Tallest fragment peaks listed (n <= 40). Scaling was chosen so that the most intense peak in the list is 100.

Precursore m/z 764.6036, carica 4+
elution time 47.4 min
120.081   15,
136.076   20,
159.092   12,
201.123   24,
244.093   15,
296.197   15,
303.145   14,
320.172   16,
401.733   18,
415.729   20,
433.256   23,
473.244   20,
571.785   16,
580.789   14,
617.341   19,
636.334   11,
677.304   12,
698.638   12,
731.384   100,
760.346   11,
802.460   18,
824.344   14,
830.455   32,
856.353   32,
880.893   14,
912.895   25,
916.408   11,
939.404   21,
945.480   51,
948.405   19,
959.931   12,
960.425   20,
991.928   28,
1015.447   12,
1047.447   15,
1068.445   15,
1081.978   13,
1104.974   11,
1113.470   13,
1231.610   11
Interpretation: YRLPSNVDQSALSC[Carbamidomethyl]SLSADGM[Oxidation]LTFSGPK with a potassium ion in place of a proton (+37.956 Da); the site is not settled (40%)
Fragment assignments: {"b(6)": 731.384, "b(8)": 945.480, "b(7)": 830.455, "y(16)^2": 856.353, "y(19)^2": 991.928, "y(17)^2": 912.895, "LS internal": 201.123, "b(3)": 433.256, "y(18)-H2O^2": 939.404, "immonium Y": 136.076, "b(7)^2": 415.729, "y(19)-CH4SO^2 M+1": 960.425, "b(8)^2": 473.244, "b(5)": 617.341, "a(7)": 802.460, "b(2)": 320.172, "b(10)-H2O^2": 571.785, "DQ internal": 244.093, "immonium F": 120.081, "y(20)-NH3^2": 1047.447, "b(10)^2": 580.789, "b(2)-NH3": 303.145, "y(21)^2": 1113.470, "y(19)-CH4SO^2": 959.931, "prec-NH3^4": 760.346, "y(6)": 636.334, "b(11)": 1231.610, "y(21)-NH3^2": 1104.974}

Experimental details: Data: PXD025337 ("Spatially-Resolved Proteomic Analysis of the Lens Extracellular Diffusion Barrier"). Sample species: Bos taurus. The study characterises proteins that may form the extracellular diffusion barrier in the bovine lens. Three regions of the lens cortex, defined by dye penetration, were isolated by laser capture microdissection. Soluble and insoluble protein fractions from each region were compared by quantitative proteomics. Experimental condition: material: lens cortex (laser capture microdissected). Proteins were digested with trypsin. The spectra come from Q Exactive Plus, and fragmentation was by HCD.